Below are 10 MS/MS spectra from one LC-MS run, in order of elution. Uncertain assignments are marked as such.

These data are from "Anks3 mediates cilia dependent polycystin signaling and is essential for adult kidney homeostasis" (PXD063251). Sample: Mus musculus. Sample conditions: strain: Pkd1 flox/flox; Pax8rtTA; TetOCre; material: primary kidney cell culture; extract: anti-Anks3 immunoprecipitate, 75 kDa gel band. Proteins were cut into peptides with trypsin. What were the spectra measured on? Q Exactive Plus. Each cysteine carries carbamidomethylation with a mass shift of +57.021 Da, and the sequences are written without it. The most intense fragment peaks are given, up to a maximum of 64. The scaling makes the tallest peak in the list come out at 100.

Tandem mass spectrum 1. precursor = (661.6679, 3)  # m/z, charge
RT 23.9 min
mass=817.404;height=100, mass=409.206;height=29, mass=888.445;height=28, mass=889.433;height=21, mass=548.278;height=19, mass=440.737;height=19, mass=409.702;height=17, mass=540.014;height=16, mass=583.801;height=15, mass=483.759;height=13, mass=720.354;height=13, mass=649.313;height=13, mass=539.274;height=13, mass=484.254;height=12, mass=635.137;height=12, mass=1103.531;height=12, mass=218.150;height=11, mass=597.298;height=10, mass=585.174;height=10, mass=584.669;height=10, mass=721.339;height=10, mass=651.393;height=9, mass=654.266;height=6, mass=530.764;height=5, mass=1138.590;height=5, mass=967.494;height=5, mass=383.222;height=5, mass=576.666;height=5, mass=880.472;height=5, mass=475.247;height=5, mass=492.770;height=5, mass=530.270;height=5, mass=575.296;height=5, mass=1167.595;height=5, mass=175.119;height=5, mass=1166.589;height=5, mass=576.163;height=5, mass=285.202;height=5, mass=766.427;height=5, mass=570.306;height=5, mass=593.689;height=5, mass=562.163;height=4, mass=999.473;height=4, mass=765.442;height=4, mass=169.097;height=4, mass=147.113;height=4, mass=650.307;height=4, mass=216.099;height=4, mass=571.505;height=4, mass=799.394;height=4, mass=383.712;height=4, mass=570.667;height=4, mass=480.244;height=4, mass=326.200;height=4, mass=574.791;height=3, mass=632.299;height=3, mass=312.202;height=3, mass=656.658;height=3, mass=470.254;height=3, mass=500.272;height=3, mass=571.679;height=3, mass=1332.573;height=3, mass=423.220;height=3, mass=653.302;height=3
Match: RKPPTANN(+0.98)SQAPATNSEAK 65%; RKPPTAN(+0.98)NSQAPATNSEAK 35%
Protein's organism: Mus musculus
Observed mass: 1981.982 Da
Peaks accounted for, taking the likeliest candidate:
147.113: y1
169.097: int(AP)
216.099: int(SQ)
218.150: y2
285.202: b2
326.200: b6^2
383.222: b7^2
409.206: y8^2
440.737: b8^2
475.247: b9-18^2
484.254: b9^2
539.274: b10-18^2
574.791: b11-18^2
575.296: b11-17^2
583.801: b11^2
632.299: y6-17
649.313: y6
651.393: b6
720.354: y7
765.442: b7
799.394: y8-18
817.404: y8
880.472: b8
888.445: y9
967.494: b9
999.473: y10-17
1103.531: y11
1138.590: a11
1166.589: b11
1167.595: b11 isotope

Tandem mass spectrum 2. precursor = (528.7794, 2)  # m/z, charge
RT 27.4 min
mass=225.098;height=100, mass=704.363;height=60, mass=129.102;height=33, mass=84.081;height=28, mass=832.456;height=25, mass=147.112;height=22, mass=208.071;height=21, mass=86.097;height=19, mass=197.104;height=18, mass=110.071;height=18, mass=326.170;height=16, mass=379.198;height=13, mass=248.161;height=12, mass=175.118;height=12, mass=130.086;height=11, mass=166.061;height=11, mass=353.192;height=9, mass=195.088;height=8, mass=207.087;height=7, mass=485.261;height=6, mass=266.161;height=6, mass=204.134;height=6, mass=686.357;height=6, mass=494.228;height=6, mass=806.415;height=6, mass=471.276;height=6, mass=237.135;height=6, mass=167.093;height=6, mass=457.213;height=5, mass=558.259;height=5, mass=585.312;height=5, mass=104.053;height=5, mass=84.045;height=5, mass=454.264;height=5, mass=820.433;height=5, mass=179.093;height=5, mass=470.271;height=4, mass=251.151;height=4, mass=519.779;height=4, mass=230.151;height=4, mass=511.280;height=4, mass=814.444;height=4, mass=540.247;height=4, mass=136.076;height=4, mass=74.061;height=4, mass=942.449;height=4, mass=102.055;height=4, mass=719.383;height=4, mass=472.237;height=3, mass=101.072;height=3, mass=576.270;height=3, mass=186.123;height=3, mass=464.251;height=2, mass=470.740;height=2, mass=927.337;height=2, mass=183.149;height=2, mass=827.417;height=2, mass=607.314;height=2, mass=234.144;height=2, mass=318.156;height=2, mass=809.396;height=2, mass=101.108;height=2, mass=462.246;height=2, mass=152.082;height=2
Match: unknown
Observed mass: 1055.544 Da

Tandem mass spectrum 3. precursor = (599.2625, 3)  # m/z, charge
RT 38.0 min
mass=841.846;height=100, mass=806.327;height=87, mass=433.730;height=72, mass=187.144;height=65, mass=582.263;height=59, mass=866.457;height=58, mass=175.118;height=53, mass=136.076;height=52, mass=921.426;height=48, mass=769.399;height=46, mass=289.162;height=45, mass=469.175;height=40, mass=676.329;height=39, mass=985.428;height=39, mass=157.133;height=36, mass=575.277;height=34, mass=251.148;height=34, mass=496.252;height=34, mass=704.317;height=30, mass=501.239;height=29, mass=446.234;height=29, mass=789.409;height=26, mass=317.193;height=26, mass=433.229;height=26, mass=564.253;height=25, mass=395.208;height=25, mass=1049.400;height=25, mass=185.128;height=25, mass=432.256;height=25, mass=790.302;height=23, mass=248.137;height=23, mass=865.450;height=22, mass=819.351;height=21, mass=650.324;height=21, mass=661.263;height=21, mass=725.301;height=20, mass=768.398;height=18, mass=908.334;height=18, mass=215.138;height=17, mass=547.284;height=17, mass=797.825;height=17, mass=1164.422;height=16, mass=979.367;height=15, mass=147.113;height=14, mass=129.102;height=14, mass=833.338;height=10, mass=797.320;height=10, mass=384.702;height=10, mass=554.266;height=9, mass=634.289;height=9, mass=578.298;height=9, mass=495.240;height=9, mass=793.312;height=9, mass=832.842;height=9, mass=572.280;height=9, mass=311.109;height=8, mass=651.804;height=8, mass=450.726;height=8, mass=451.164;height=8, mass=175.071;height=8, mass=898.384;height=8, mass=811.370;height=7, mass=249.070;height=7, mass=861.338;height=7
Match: IAYQRN(+0.98)DDDEEEAAR 90%; IAYQ(+0.98)RNDDDEEEAAR 5%
Monoisotopic mass: 1794.7656 Da
Precursor error: +0.0 ppm
Protein's organism: Mus musculus
Observed mass: 1794.766 Da
Residues the ladder does not order: Y3-R5
Peaks accounted for, taking the likeliest candidate:
136.076: imm Y
157.133: a2
175.118: y1
185.128: b2
317.193: y3
446.234: y4
575.277: y5
704.317: y6
797.320: y13-18^2
797.825: y13-18^2 isotope
806.327: y13^2
819.351: y7
832.842: y14-18^2
833.338: y14-17^2
841.846: y14^2
898.384: prec^2
1049.400: y9
1164.422: y10

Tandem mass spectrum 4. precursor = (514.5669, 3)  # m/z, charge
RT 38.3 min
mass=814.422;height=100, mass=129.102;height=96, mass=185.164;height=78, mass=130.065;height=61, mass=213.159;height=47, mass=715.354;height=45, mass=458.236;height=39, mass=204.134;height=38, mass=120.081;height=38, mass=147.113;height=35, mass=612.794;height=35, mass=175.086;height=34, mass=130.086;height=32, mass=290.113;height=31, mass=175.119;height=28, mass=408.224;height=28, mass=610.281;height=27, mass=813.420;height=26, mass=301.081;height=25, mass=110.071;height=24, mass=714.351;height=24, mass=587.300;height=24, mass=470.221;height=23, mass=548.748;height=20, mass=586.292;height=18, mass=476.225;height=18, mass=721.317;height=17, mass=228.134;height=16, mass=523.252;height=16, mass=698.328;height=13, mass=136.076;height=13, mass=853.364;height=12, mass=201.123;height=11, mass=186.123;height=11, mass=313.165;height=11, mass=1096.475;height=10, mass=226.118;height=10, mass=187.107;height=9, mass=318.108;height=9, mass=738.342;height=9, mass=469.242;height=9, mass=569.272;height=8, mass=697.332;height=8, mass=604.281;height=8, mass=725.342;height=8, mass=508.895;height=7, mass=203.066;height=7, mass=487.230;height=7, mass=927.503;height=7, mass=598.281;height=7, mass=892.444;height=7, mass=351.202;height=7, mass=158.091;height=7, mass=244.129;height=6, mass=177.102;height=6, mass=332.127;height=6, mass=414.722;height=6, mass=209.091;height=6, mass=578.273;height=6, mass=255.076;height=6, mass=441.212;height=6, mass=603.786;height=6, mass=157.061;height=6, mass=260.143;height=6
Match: DW(+15.99)KDKDQSDGFGK 75%
Observed mass: 1540.679 Da
Peaks accounted for:
120.081: imm F
129.102: y1-18
130.086: y1-17
147.113: y1
186.123: y2-18
187.107: y2-17
204.134: y2
290.113: a2
318.108: b2
351.202: y3
408.224: y4
476.225: y12^3
508.895: prec-17^3
523.252: y5
548.748: y10^2
603.786: y11-18^2
604.281: y11-17^2
610.281: y6
612.794: y11^2
721.317: y7-17
738.342: y7
853.364: y8
1096.475: y10

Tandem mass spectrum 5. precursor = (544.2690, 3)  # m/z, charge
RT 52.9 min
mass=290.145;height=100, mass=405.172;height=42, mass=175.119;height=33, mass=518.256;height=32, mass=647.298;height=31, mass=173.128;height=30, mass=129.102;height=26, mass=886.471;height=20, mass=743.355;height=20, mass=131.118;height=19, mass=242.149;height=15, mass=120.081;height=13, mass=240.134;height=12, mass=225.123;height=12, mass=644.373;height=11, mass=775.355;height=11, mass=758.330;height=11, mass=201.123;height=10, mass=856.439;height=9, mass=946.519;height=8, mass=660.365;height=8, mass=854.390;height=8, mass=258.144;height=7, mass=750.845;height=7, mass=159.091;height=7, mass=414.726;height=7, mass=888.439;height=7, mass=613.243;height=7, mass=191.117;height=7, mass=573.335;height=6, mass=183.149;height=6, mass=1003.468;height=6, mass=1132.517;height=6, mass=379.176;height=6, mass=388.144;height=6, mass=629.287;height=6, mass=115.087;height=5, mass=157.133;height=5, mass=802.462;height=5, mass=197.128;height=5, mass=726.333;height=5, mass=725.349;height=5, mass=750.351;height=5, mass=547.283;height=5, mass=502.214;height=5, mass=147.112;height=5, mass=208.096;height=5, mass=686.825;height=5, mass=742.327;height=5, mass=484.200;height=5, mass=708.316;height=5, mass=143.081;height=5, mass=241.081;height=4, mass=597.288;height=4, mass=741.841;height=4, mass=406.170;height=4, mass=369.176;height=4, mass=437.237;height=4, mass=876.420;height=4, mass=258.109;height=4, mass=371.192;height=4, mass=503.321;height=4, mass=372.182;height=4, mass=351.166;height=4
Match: LQEKEDLQELN(+0.98)DR 99%
Monoisotopic mass: 1629.7846 Da
Precursor error: +0.4 ppm
Protein's organism: Mus musculus
Observed mass: 1629.785 Da
Residues the ladder does not order: L1-Q2
Peaks accounted for:
175.119: y1
225.123: b2-17
240.134: int(EK-18)
242.149: b2
258.109: int(QE)
258.144: int(EK)
290.145: y2
371.192: b3
372.182: b6^2
379.176: y6-18^2
388.144: y3-17
405.172: y3
502.214: int(EKED)
518.256: y4
629.287: y5-18
647.298: y5
725.349: b6-18
726.333: b6-17
743.355: b6
750.351: y12-18^2
750.845: y12-17^2
758.330: y6-17
775.355: y6
856.439: b7
888.439: y7
1003.468: y8
1132.517: y9

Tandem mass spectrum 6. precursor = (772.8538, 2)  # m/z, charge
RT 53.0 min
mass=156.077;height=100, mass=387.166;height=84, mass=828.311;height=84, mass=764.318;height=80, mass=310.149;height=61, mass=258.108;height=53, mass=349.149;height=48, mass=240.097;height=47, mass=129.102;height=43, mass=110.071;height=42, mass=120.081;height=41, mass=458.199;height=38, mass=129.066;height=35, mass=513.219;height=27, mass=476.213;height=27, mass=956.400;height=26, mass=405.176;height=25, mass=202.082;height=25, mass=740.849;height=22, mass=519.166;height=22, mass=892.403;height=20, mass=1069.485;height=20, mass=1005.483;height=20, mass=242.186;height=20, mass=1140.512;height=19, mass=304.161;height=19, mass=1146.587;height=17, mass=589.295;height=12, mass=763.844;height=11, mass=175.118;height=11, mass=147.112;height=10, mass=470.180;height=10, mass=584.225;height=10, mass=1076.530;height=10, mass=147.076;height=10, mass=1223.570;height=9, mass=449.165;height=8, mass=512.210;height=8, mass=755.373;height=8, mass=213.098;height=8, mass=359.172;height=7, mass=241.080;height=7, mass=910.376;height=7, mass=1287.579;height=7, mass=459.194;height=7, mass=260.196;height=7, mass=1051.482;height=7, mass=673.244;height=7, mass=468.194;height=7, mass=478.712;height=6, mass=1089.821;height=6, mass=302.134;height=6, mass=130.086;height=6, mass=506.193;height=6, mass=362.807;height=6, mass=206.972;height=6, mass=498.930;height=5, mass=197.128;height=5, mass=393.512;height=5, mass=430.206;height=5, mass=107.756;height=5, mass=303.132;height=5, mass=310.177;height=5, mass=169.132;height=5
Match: EQFALKPM(+15.99)NCPGH 98%
Monoisotopic mass: 1543.6912 Da
Precursor error: +1.2 ppm
Protein's organism: Mus musculus
Observed mass: 1543.693 Da
Residues the ladder does not order: E1-Q2, P7-M8
Peaks accounted for:
110.071: imm H
120.081: imm F
156.077: y1
213.098: y2
240.097: b2-18
241.080: b2-17
242.186: int(LK)
258.108: b2
310.149: y3
387.166: b3-18
405.176: b3
458.199: b4-18
470.180: y4
476.213: b4
478.712: y8^2
519.166: int(PM(+15.99)NC)
584.225: y5
589.295: b5
673.244: int(PM(+15.99)NCPG)
740.849: prec-64^2
763.844: prec-18^2
828.311: y7
892.403: y8-64
956.400: y8
1069.485: y9
1076.530: y10-64
1140.512: y10
1287.579: y11

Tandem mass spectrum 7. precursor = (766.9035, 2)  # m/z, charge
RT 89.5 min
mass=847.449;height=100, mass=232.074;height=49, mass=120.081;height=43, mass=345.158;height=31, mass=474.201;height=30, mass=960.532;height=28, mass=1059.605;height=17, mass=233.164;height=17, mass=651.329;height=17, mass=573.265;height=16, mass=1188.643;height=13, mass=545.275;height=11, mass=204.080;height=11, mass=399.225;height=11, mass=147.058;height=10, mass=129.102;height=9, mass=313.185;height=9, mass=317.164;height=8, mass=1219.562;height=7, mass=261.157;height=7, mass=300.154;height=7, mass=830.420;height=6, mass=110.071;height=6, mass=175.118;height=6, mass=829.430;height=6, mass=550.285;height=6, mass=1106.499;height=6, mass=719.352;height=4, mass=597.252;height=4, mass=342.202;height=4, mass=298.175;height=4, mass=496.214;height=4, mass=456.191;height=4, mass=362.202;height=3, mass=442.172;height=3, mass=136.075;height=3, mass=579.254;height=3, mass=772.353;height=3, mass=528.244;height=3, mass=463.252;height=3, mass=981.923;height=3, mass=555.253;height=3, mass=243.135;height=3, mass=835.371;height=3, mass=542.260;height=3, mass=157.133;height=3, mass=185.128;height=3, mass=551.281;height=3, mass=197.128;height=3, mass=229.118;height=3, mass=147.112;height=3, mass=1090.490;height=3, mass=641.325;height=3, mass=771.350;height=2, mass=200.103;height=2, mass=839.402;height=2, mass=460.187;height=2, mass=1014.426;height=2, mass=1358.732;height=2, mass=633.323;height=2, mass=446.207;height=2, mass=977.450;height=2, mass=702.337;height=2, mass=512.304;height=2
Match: (+43.01)-MGLEVIPVTSTTNK 85%
Monoisotopic mass: 1531.7916 Da
Precursor error: +0.6 ppm
Protein's organism: Mus musculus
Observed mass: 1531.792 Da
Residues the ladder does not order: M1-G2, P7-V8
Peaks accounted for:
129.102: y1-18
147.058: a1
147.112: y1
197.128: int(PV)
204.080: a2
229.118: int(EV)
232.074: b2
243.135: int(LE)
261.157: y2
298.175: int(PVT)
300.154: int(GLE)
317.164: a3
342.202: int(LEV)
345.158: b3
362.202: y3
399.225: int(GLEV)
446.207: a4
456.191: b4-18
463.252: y4
474.201: b4
545.275: a5
550.285: y5
555.253: b5-18
573.265: b5
633.323: y6-18
651.329: y6
830.420: y8-17
847.449: y8
960.532: y9
1059.605: y10
1188.643: y11

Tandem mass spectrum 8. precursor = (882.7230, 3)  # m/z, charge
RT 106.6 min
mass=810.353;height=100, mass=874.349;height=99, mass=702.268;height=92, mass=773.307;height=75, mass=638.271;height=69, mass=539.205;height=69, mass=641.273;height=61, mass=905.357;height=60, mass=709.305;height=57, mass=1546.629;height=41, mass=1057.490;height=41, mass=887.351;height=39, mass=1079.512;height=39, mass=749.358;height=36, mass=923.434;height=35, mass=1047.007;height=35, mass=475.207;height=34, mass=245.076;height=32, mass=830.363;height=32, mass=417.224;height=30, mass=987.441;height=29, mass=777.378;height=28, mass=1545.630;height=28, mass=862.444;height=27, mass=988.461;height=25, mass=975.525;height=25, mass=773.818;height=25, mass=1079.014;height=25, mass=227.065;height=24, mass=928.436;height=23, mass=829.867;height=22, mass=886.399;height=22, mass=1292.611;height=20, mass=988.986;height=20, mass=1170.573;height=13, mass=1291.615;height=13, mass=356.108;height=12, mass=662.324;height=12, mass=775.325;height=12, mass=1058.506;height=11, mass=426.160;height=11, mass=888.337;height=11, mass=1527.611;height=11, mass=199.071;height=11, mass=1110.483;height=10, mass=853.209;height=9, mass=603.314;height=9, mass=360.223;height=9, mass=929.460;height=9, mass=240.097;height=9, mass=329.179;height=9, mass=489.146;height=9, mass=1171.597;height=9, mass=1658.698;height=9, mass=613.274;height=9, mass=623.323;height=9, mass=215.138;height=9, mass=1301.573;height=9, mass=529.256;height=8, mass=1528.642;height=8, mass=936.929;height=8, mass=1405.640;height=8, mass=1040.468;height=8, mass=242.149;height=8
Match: EDEDPYRPPTSEELLTAYGCM(+15.99)R as its M+1 isotope 90%
Monoisotopic mass: 2644.1421 Da
Protein's organism: Mus musculus
Observed mass: 2645.147 Da (M+1 peak)
Residues the ladder does not order: E1-D2, E3-D4, P5-R7, P8-E13, G19-R22
Peaks accounted for:
227.065: b2-18
245.076: b2
356.108: b3-18
417.224: int(PYR)
475.207: y4-64
489.146: b4
539.205: y4
638.271: y5-64
641.273: int(PPTSEE)
702.268: y5
709.305: y6-64
773.307: y6
810.353: y7-64
829.867: b14^2
830.363: b14^2 isotope
874.349: y7
886.399: b15^2
887.351: b7-18
888.337: b7-17
905.357: b7
923.434: y8-64
936.929: b16^2
987.441: y8
1047.007: y18-64^2
1079.014: y18^2
1079.512: y18^2 isotope
1527.611: b13-18
1545.630: b13
1546.629: b13 isotope
1658.698: b14

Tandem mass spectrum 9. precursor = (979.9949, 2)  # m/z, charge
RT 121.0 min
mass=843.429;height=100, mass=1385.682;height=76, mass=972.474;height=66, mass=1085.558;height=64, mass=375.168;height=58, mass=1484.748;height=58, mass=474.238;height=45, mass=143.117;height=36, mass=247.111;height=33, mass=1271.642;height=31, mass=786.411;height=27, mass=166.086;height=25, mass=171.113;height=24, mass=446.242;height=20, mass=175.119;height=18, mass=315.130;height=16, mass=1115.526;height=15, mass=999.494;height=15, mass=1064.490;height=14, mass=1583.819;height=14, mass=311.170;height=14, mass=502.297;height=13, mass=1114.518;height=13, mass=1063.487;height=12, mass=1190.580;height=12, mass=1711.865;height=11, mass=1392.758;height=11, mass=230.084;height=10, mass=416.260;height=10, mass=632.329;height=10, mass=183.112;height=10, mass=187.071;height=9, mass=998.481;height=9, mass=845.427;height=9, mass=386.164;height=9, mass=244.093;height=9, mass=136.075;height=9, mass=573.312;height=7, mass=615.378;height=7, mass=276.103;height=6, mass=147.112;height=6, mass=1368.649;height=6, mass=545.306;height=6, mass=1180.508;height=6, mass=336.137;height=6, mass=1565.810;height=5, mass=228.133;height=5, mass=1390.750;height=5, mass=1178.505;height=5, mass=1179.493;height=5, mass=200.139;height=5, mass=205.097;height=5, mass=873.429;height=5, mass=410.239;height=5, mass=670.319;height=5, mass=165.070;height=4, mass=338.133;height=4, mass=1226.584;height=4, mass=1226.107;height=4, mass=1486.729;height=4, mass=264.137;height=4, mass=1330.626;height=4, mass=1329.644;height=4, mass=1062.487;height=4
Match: VM(+15.99)QVVNWLEGPGSEQLR as its M+1 isotope 99%
Monoisotopic mass: 1956.9727 Da
Protein's organism: Mus musculus
Observed mass: 1957.975 Da (M+1 peak)
Residues the ladder does not order: V1-M2, P11-G12, Q15-L16
Peaks accounted for:
175.119: y1
183.112: b2-64
187.071: int(EG)
200.139: int(QV-28)
228.133: int(QV)
247.111: b2
276.103: int(M(+15.99)Q)
311.170: b3-64
375.168: b3
410.239: b4-64
416.260: y3
446.242: a4
474.238: b4
545.306: y4
573.312: b5
632.329: y5
670.319: b6-17
786.411: y7
843.429: y8
873.429: b7
972.474: y9
1085.558: y10
1271.642: y11
1368.649: y12-17
1385.682: y12
1484.748: y13
1565.810: y14-18
1583.819: y14
1711.865: y15

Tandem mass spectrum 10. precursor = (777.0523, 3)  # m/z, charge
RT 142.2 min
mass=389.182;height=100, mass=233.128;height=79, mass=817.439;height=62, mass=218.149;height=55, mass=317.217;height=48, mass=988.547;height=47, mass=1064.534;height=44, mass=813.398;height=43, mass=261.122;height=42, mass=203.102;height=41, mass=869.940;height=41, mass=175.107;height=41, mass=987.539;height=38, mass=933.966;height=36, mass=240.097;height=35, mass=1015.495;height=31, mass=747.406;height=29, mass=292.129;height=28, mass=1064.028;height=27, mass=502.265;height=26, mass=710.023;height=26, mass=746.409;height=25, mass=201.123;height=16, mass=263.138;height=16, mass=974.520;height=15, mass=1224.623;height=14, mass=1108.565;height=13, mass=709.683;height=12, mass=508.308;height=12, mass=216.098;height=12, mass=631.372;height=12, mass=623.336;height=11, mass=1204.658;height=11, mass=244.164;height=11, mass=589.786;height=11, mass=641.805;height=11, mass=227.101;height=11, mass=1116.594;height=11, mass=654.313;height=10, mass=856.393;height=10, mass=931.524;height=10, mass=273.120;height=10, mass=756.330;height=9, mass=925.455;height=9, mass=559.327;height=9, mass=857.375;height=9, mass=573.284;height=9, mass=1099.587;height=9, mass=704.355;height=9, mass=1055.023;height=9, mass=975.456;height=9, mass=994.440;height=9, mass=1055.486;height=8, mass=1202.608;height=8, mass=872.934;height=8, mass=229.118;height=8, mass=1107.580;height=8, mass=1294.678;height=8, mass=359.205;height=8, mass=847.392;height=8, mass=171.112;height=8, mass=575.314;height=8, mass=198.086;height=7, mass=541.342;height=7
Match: no reliable match
Observed mass: 2328.135 Da